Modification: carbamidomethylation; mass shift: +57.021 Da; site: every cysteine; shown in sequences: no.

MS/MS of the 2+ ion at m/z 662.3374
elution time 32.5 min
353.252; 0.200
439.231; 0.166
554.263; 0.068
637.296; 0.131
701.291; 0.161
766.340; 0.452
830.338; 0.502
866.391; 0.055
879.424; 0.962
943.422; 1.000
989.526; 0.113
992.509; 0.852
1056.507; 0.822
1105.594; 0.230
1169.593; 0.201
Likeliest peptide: GPIILEM(ox)DTYR (very high)
Modified residues: oxidation on M7 | Calculated monoisotopic mass: 1322.6540 Da | Precursor mass error: +4.7 ppm | Backbone bonds with an ion: 7 of 10 | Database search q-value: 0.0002 | Neutral mass: 1322.660 Da | Residues the ladder does not order: G1-P2, T9-R11
Assignments:
mz,ion
439.231,y_3
554.263,y_4
637.296,y_5-CH4SO
701.291,y_5
766.340,y_6-CH4SO
830.338,y_6
879.424,y_7-CH4SO
943.422,y_7
992.509,y_8-CH4SO
1056.507,y_8
1105.594,y_9-CH4SO
1169.593,y_9

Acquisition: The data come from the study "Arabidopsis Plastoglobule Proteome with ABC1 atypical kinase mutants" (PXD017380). The sample was prepared from Arabidopsis thaliana. Peptides were generated by digestion with trypsin. Measurements were performed with Q Exactive as the instrument.